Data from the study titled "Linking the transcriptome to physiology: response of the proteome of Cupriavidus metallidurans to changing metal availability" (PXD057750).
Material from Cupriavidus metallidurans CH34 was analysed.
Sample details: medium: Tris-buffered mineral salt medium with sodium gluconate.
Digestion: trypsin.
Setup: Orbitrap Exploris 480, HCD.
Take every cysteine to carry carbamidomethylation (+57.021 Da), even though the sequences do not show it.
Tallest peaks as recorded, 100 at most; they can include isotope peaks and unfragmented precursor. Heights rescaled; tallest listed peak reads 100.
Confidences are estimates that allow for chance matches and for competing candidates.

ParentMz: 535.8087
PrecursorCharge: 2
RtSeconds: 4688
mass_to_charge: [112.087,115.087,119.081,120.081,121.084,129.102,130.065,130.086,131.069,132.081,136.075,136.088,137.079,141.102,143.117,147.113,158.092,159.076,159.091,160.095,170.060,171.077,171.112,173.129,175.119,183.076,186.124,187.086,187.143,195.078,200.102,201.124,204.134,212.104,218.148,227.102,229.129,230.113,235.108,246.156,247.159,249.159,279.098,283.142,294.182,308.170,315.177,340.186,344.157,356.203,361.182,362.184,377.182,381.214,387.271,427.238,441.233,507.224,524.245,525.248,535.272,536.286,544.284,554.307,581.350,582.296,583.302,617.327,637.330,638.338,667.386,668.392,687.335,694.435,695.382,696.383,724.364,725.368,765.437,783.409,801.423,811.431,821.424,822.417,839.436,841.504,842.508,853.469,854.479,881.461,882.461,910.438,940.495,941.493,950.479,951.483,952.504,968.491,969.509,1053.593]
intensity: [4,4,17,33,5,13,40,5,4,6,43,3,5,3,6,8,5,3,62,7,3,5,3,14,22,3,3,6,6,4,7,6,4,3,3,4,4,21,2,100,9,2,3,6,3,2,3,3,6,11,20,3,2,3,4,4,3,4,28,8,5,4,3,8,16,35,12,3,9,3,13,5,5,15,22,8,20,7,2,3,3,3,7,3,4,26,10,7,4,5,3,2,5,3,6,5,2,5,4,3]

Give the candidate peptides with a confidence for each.
  TQFLGHIVR | very high

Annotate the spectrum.
  112.087 immonium R-17
  120.081 immonium F
  121.084 immonium F iso1
  158.092 y1-17
  175.119 y1
  212.104 b2-18
  230.113 b2
  377.182 b3
  387.271 y3
  581.350 y5
  694.435 y6
  841.504 y7
  842.508 y7 iso1